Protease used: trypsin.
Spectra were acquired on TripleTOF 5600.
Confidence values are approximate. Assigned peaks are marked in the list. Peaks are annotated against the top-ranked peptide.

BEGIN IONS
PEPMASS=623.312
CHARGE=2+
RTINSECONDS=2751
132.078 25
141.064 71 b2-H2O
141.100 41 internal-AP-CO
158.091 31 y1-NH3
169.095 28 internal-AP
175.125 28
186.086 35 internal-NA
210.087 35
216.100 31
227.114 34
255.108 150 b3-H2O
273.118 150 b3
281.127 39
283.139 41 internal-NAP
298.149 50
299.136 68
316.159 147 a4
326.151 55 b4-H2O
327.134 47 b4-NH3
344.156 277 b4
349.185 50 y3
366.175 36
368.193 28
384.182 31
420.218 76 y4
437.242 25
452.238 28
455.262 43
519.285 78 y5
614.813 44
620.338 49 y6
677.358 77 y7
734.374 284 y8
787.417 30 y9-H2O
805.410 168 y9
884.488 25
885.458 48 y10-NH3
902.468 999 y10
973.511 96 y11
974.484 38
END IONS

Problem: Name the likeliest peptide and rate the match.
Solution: GTNAPAGGTVASSR (confidence 99%)

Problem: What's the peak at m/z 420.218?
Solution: Ion: y4. m/z: 420.218. Corresponds to the last 4 residues (ASSR), charge 1+.

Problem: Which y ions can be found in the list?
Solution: y3, y4, y5, y6, y7, y8, y9, y10 and y11.

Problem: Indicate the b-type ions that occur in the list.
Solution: b3 and b4.

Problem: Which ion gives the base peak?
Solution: Ion y10 is the peak at m/z 902.468: the last 10 residues (PAGGTVASSR), charge 1+.